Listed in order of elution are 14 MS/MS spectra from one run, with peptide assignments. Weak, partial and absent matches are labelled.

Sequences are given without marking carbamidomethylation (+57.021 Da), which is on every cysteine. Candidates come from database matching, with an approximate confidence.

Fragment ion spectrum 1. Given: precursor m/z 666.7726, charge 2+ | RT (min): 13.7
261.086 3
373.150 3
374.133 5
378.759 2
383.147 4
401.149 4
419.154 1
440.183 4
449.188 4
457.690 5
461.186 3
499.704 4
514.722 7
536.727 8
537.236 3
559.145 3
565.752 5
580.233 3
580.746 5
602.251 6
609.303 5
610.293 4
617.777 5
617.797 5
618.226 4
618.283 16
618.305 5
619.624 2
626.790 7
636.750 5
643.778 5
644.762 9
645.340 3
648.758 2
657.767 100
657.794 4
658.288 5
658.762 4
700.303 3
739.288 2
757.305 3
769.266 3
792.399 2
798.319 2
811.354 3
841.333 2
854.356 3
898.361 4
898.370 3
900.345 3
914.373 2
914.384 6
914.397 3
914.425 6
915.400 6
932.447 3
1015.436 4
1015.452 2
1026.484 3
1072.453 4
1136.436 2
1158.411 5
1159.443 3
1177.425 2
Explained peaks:
y7+ 914.38
y7++ 457.69
y8+ +T 1015.44
y9+ +G 1072.45
y9++ 536.73
y10++ +M 602.25
b2+ +EM 261.09
b4+ +GT 419.15
b10+ 1158.41
y7-NH3++ 449.19
y8-NH3++ 499.70
b4-H2O+ 401.15
parent-H3PO4++ 617.78
parent-H2O++ 657.77
Proposed peptide: EMGTPGY(ph)RGER
P(correct): 0.98
Mods: phosphorylation on Y7; Molecular formula: C51H82N17O21PS; Monoisotopic mass: 1331.5330 Da; Matched intensity: 45%

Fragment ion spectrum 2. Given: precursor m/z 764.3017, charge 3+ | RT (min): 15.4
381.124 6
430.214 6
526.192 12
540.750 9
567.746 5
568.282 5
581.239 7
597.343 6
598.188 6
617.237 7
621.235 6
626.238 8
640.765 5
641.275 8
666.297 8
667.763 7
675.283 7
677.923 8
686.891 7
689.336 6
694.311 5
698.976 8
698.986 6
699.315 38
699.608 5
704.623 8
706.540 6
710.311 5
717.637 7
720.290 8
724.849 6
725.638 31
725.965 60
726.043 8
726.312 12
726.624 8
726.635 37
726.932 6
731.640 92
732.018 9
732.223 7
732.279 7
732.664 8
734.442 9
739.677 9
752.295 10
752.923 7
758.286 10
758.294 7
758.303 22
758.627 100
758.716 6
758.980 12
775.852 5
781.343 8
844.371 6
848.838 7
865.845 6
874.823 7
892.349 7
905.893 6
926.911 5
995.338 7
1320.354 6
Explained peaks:
y4+ 526.19
y6+ +LA 710.31
y10-H3PO4++ 540.75
y13-H3PO4++ 699.32
b9-NH3+ 995.34
b11-NH3++ 617.24
b12-H3PO4++ 641.28
parent-H3PO4+++ 731.64
parent-H2O+++ 758.29
parent-NH3+++ 758.63
Proposed peptide: QRGS(ph)ETGSETHESDLAPS(ph)DK
P(correct): 0.25
Other possibilities: QRGSETGSET(ph)HESDLAPS(ph)DK - 0.20; QRGSETGS(ph)ETHESDLAPS(ph)DK - 0.20; QRGSET(ph)GSETHESDLAPS(ph)DK - 0.10
These differ only in where the modification sits.

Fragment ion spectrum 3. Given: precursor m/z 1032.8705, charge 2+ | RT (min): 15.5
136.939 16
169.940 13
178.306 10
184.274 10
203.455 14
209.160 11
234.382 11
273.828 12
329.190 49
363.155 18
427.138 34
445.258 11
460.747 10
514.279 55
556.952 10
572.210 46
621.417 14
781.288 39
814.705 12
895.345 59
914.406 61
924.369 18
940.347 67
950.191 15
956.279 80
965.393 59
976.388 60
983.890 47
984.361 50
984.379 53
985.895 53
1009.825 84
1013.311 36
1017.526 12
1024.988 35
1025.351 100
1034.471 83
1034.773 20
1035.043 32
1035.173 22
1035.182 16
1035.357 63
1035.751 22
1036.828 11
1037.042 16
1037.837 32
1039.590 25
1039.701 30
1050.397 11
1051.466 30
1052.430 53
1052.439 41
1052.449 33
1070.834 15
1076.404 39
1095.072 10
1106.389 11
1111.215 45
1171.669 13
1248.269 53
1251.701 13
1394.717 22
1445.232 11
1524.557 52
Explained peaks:
y3+ +PGR 329.19
y7+ 924.37
y9+ +AG 1052.43
y14++ 895.35
b7+ 1013.31
parent-H3PO4++ 983.89
Proposed peptide: DCHEEVY(ph)AGSHQY(ph)PGR
P(correct): 0.85
Mods: phosphorylation on Y7 and phosphorylation on Y13; Molecular formula: C80H115N25O34P2S; Monoisotopic mass: 2063.7234 Da; Matched intensity: 12%

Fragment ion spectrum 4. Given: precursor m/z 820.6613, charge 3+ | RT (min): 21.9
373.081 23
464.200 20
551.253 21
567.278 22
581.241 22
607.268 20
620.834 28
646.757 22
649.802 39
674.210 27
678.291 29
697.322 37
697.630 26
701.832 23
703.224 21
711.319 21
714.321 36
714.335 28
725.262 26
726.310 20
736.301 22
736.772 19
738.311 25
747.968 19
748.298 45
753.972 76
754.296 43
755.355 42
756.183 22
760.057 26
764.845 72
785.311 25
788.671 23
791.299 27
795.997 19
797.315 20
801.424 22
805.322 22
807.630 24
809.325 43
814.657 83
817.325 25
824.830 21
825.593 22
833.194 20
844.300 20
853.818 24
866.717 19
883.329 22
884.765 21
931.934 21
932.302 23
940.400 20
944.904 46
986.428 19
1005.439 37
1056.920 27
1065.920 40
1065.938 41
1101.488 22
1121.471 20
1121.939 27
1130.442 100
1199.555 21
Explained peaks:
y5+ 567.28
y7+ +ST 755.36
y11++ 649.80
y12++ +E 714.32
y13++ +T 764.85
y17++ 1065.92
y18++ +E 1130.44
y18+++ 753.97
b5+ 674.21
b7+ +EE 932.30
y17-H2O++ 1056.92
y18-NH3++ 1121.94
b13-H2O++ 844.30
parent-H2O+++ 814.66
Proposed peptide: AEEY(ph)TEETEEREESTTGFDK
P(correct): 0.90
Mods: phosphorylation on Y4; Molecular formula: C98H147N24O48P; Monoisotopic mass: 2458.9537 Da; Matched intensity: 34%

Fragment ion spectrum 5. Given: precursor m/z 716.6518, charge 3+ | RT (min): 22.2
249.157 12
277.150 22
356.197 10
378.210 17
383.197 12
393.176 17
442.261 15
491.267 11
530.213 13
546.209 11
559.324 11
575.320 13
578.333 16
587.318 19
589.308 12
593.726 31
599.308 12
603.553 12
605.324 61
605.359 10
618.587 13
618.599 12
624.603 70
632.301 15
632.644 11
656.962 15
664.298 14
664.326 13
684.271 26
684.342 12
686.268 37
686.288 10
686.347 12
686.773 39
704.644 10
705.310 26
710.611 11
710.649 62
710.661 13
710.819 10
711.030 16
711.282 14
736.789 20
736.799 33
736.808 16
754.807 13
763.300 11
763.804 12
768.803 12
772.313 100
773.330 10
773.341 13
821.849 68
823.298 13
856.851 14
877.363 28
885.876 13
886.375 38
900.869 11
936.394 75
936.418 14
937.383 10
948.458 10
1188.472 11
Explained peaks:
y7+ 823.30
y10++ +PHE 593.73
y12++ +GQ 686.27
y13++ +T 736.79
y14++ +A 772.31
y15++ +V 821.85
y16++ +Q 885.88
y17++ +T 936.39
y17+++ 624.60
b2+ +YL 277.15
b3+ +T 378.21
b5+ +QV 605.32
y14-H2O++ 763.30
y14-NH3++ 763.80
y16-NH3++ 877.36
b5-H2O+ 587.32
a2+ 249.16
parent-H2O+++ 710.65
int. LTQV 442.26
y12++ iso1 686.77
Proposed peptide: YLTQVATGQPHEGSSY(ph)SSR
P(correct): 0.90
Mods: phosphorylation on Y16; Molecular formula: C88H135N26O35P; Monoisotopic mass: 2146.9321 Da; Matched intensity: 54%

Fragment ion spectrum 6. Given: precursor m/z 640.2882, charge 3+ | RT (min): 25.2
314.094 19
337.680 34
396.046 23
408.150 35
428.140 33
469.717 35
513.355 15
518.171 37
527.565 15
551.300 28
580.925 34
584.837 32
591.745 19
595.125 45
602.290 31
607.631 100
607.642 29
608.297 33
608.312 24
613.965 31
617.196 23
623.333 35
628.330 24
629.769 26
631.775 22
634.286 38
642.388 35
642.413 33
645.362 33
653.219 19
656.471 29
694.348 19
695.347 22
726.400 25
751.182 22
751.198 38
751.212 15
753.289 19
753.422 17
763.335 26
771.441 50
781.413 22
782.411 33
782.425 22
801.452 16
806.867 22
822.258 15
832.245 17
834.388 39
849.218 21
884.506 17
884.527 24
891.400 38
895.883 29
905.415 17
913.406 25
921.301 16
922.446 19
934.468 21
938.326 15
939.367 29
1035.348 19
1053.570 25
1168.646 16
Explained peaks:
y4+ 513.36
y5+ +E 642.39
y6+ +E 771.44
y7+ +I 884.53
y10+ +VAN 1168.65
y10++ 584.84
y15++ 891.40
b6+ 751.20
b8+ +VA 921.30
b9+ +N 1035.35
b9++ 518.17
y6-H2O+ 753.42
b6-H3PO4+ 653.22
b7-H2O+ 832.25
parent-H3PO4+++ 607.63
parent-H2O+++ 634.29
Proposed peptide: HDDS(ph)SEVANIEERPIK
P(correct): 0.60
Other possibilities: HDDSS(ph)EVANIEERPIK - 0.30
These differ only in where the modification sits.

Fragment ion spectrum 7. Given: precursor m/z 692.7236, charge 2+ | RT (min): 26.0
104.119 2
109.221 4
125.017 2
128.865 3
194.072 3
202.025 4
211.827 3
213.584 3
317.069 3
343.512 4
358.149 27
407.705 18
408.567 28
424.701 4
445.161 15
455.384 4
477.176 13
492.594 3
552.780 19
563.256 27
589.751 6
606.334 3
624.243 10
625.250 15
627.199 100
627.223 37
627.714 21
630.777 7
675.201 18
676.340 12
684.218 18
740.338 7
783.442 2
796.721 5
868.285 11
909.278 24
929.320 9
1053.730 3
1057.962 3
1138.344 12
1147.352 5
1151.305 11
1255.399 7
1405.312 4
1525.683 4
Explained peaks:
y3+ +Y(ph)SK 477.18
y4+ +F 624.24
y8++ 627.20
b3+ +MPE 358.15
b7+ 1151.31
y7-H2O+ 1138.34
parent-NH3++ 684.22
Proposed peptide: MPECY(ph)FY(ph)SK
P(correct): 0.90
Other possibilities: MPECY(ph)FYS(ph)K - 0.10
These differ only in where the modification sits.
Mods: phosphorylation on Y5 and phosphorylation on Y7; Molecular formula: C56H79N11O22P2S2; Monoisotopic mass: 1383.4318 Da; Matched intensity: 35%

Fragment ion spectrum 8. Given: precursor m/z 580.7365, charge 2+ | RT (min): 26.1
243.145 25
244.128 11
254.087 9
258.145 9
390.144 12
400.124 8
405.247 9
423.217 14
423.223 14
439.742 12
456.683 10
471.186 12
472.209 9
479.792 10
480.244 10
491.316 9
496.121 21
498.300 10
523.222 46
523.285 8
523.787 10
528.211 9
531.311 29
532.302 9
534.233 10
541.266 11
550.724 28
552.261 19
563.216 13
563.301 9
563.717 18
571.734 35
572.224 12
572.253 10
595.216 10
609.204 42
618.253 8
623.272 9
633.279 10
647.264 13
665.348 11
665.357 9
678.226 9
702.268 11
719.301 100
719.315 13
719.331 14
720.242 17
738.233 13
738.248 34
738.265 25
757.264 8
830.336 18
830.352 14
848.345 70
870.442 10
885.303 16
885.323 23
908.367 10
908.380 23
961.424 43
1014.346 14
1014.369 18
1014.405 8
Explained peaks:
y3+ +FEK 423.22
y4+ +E 552.26
y5+ +L 665.35
y6+ +Y(ph) 908.38
y7++ +H 523.22
b3+ +DHY(ph) 496.12
b4+ +L 609.20
b5+ +E 738.25
b6+ +F 885.32
b7+ +E 1014.37
y2-H2O+ 258.15
b5-H2O+ 720.24
parent-H2O++ 571.73
parent-NH3++ 572.22
Proposed peptide: DHY(ph)LEFEK
P(correct): 0.99
Mods: phosphorylation on Y3; Molecular formula: C50H70N11O19P; Monoisotopic mass: 1159.4587 Da; Matched intensity: 29%

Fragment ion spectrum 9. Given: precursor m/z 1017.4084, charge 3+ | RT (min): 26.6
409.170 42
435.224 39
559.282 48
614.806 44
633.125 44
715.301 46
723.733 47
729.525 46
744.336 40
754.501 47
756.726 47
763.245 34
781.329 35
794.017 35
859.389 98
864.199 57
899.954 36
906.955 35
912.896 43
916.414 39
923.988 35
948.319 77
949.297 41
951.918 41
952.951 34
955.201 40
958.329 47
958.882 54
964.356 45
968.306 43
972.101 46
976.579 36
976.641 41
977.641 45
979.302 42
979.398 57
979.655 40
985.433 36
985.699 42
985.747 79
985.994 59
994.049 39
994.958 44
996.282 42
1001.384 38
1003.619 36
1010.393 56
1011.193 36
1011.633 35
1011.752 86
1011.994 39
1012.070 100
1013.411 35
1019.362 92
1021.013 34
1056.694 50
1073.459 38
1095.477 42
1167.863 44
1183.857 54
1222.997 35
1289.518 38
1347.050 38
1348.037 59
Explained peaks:
y16++ 859.39
y17++ +N 916.41
y22++ 1289.52
y23++ +D 1347.05
Proposed peptide: NDQDTWDY(ph)TNPNLSGQGDPGS(ph)NPNKR
P(correct): 0.30
Other possibilities: NDQDTWDY(ph)TNPNLS(ph)GQGDPGSNPNKR - 0.20
These differ only in where the modification sits.

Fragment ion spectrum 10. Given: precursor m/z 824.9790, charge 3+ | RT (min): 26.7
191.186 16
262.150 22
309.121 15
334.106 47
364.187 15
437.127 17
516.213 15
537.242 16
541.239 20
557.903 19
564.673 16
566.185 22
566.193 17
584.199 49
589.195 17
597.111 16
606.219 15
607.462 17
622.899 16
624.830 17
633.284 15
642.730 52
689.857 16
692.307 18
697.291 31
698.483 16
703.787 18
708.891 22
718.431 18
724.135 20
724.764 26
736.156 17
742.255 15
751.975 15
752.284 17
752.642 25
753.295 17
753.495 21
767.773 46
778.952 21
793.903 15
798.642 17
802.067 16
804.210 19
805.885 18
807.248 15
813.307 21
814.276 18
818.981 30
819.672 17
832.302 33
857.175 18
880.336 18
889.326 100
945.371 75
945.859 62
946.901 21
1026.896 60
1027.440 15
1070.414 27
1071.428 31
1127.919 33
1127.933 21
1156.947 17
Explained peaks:
y2+ +SR 262.15
y15++ 767.77
y18++ +LNQ 945.37
y19++ +Y 1026.90
y20++ +S 1070.41
y21++ +D 1127.93
y21+++ 752.28
b3+ +SMD 334.11
b5+ +SY 584.20
b6+ +L 697.29
b5-H2O+ 566.19
parent-H2O+++ 818.98
int. SYL 364.19
Proposed peptide: SMDSYLNQSY(ph)GM(ox)DNHSGGGGGSR
P(correct): 0.90
Mods: phosphorylation on Y10 and oxidation on M12; Molecular formula: C94H142N31O42PS2; Monoisotopic mass: 2471.9108 Da; Matched intensity: 29%

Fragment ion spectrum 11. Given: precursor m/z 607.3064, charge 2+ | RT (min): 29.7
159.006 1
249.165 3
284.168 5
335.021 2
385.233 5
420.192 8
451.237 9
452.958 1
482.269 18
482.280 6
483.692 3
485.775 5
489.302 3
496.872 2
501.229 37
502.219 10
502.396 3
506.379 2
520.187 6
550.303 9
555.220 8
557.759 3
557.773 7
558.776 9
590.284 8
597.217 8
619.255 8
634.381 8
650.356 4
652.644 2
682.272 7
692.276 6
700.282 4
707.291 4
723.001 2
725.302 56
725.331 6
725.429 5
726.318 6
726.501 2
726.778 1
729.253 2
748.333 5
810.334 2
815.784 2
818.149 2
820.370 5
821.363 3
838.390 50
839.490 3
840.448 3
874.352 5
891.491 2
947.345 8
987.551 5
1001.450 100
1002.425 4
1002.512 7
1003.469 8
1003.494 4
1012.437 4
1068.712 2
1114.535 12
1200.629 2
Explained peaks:
y2+ +HK 284.17
y4+ +PT 482.27
y5+ +Y(ph) 725.30
y6+ +L 838.39
y7+ +Y 1001.45
y7++ 501.23
y8+ +L 1114.54
y8++ 557.77
b4+ 489.30
y5-H2O+ 707.29
y6-H2O+ 820.37
y6-NH3+ 821.36
int. YLY(ph) 520.19
int. LY(ph)PT 555.22
Proposed peptide: VLYLY(ph)PTHK
P(correct): 0.99
Mods: phosphorylation on Y5; Molecular formula: C56H85N12O16P; Monoisotopic mass: 1212.5944 Da; Matched intensity: 58%

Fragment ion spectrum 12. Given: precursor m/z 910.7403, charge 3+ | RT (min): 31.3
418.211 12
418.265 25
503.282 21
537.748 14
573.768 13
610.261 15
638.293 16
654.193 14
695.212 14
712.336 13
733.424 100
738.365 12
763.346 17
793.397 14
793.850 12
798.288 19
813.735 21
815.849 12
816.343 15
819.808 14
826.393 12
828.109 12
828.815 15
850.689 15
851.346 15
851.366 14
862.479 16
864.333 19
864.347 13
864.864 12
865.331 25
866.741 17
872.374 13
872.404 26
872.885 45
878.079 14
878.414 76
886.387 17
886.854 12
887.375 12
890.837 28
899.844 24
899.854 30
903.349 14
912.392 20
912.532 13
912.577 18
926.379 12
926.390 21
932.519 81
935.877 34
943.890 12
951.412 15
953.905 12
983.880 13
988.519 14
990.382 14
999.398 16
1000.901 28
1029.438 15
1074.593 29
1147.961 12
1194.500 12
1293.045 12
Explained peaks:
y4+ 418.27
y7+ +PAF 733.42
y9+ +AQ 932.52
y11+ +AA 1074.59
y19++ 953.91
b17++ 828.82
b18++ +A 864.33
b19++ +A 899.85
b21++ +AQ 999.40
b17-H2O++ 819.81
b19-H2O++ 890.84
b21-H2O++ 990.38
b24-H2O++ 1147.96
parent-H3PO4+++ 878.08
Proposed peptide: VVHASGDASY(ph)SAGDSGDAAAQPAFTGIK
P(correct): 0.45
Other possibilities: VVHASGDASYSAGDS(ph)GDAAAQPAFTGIK - 0.10
These differ only in where the modification sits.

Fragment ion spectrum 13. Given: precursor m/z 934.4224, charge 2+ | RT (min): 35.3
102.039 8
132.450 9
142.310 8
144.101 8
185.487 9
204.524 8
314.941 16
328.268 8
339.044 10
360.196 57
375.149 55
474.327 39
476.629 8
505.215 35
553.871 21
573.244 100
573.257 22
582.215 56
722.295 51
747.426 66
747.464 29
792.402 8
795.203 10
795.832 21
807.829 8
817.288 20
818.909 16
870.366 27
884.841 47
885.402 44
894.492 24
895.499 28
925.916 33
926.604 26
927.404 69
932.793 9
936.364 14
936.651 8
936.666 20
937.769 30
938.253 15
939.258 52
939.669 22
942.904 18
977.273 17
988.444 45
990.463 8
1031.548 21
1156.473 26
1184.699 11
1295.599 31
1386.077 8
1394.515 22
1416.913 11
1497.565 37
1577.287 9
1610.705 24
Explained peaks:
y4+ 474.33
y7+ +GTD 747.43
y8+ +F 894.49
y11+ +Y(ph)SA 1295.60
y14+ +EAD 1610.71
y15++ +E 870.37
b5+ 573.26
b12+ 1394.52
b14-H2O++ 795.83
parent-NH3++ 925.92
int. GTDT 375.15
y8+ iso1 895.50
Proposed peptide: KEEADY(ph)SAFGTDTLIK
P(correct): 0.90
Mods: phosphorylation on Y6; Molecular formula: C79H123N18O32P; Monoisotopic mass: 1866.8288 Da; Matched intensity: 27%

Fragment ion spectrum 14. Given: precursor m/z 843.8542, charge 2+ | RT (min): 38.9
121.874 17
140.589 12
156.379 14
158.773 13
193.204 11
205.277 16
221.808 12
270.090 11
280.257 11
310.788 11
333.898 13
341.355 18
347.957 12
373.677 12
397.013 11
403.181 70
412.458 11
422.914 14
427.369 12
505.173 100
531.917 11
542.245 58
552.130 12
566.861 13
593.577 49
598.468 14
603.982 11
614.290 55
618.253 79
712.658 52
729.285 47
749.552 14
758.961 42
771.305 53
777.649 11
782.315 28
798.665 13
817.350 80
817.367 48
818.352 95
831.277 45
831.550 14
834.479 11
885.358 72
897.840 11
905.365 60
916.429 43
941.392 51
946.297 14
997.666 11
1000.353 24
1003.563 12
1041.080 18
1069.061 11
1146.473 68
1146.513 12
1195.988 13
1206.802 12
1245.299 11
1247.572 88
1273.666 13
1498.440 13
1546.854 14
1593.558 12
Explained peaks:
y3+ +Y(ph)DK 505.17
y4+ +I 618.25
y6+ +AQ 817.35
y7+ +V 916.43
y9+ +DD 1146.47
b7+ 771.31
b9+ +VA 941.39
y5-NH3+ 729.29
Proposed peptide: (pyro)-QAWATDDVAQIY(ph)DK
P(correct): 0.90
Mods: cyclisation to pyroglutamate on the N-terminus and phosphorylation on Y12; Molecular formula: C72H104N17O28P; Monoisotopic mass: 1685.6974 Da; Matched intensity: 28%

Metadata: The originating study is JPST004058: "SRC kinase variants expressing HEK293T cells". In terms of species, the sample is from Homo sapiens. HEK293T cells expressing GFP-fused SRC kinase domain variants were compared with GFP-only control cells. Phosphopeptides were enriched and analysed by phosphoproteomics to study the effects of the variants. Experimental condition: strain: HEK293T; material: cell lysate; extract: TiO2 phosphopeptide enrichment. Protease used: trypsin.